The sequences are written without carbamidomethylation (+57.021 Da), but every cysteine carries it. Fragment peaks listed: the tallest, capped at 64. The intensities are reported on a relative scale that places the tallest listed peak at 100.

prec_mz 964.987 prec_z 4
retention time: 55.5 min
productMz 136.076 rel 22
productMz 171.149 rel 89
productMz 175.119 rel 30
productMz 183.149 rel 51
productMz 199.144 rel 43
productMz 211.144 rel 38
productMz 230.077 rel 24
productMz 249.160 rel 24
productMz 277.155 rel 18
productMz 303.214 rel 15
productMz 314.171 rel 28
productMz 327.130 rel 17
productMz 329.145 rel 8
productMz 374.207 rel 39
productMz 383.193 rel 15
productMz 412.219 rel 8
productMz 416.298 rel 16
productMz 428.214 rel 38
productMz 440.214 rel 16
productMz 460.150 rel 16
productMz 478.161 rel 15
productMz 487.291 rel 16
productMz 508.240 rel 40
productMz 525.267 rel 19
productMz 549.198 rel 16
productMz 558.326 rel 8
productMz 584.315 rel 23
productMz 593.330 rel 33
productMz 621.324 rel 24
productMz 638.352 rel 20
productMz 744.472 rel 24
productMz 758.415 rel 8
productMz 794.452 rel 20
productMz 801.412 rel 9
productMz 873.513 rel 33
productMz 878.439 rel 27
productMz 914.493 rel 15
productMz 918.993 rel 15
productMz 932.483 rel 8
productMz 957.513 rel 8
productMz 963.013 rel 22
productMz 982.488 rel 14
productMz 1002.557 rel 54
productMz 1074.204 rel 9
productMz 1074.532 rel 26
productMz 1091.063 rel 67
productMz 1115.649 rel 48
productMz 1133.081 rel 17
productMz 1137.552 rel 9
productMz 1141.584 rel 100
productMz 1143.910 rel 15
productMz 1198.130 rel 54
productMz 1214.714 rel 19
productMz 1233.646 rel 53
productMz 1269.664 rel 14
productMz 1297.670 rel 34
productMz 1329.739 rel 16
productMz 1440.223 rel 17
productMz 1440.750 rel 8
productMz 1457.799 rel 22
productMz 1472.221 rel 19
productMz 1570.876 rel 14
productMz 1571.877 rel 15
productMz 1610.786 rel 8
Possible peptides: {"VVDNPIYLSDM[Oxidation]GAALTGAESHELQDVLEETNILKR": 0.99}
Monoisotopic mass: 3855.9200 Da
Intensity explained: 81%
Source protein: Lon protease homolog, mitochondrial (Lonp1, Q8CGK3)
Location: 313-347
Taxon: Mus musculus
Residues the ladder does not order: S9-M11, G12-A13, G17-S20, H21-E22, T30-I32
Fragment matches: 136.076: imm(Y); 171.149: a2; 175.119: y1; 183.149: internal PI-CO; 199.144: b2; 211.144: internal PI; 230.077: internal DN; 249.160: internal IY-CO; 277.155: internal IY; 303.214: y2; 314.171: b3; 327.130: internal DNP; 329.145: internal VDN; 374.207: internal PIY; 416.298: y3; 428.214: b4; 440.214: internal DNPI; 487.291: internal PIYL; 508.240: b5-NH3; 525.267: b5; 558.326: y9++; 621.324: b6-NH3; 638.352: b6; 744.472: y6; 801.412: b7; 873.513: y7; 914.493: b8; 918.993: y15++; 1002.557: y8; 1091.063: y19++; 1115.649: y9; 1133.081: y20-NH3++; 1141.584: y20++; 1143.910: y31+++; 1198.130: y21++; 1214.714: y10; 1233.646: y22++; 1297.670: y24++; 1329.739: y11; 1440.223: y27-CH4SO++; 1457.799: y12; 1472.221: y27++; 1570.876: y13; 1571.877: y13 iso1

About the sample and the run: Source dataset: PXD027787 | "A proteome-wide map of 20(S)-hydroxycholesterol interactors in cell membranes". This sample is of Mus musculus origin. Biotinylated probe pulldowns from NIH3T3 cell lysates; on-bead reduction, alkylation and trypsin digestion; C18 stage-tip desalting; TMT6/TMT10 labelling or label-free; Orbitrap Eclipse with real-time search and Q Exactive HF. The sample: strain: NIH3T3; material: cell lysate; extract: biotinylated 20(S)-hydroxycholesterol probe pulldown. The proteins underwent trypsin digestion. Tandem mass spectra were obtained by HCD.